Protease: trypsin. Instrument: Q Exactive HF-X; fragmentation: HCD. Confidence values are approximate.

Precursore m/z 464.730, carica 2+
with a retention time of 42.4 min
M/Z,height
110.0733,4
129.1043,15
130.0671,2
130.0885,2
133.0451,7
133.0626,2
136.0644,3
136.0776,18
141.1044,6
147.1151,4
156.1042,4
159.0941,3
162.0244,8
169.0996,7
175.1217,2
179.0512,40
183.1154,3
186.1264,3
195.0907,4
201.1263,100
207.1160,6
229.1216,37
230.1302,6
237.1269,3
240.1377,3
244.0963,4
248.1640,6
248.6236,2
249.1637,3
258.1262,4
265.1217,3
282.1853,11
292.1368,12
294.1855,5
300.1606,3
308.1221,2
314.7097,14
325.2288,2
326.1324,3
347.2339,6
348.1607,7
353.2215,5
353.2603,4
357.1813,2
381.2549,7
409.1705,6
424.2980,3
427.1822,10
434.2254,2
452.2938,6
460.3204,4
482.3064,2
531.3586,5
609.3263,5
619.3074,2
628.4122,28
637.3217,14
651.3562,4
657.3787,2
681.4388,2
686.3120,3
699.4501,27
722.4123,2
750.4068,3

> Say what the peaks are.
[(110.0733, "immonium H"), (133.0451, "immonium C(cam)"), (179.0512, "y1"), (195.0907, "b2"), (292.1368, "y2"), (308.1221, "b3-H2O"), (326.1324, "b3"), (409.1705, "b4-H2O"), (427.1822, "b4"), (609.3263, "a6"), (619.3074, "b6-H2O"), (637.3217, "b6"), (722.4123, "a7"), (750.4068, "b7")]

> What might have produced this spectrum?
1. HGMTPIIC(+57.02), probability 0.98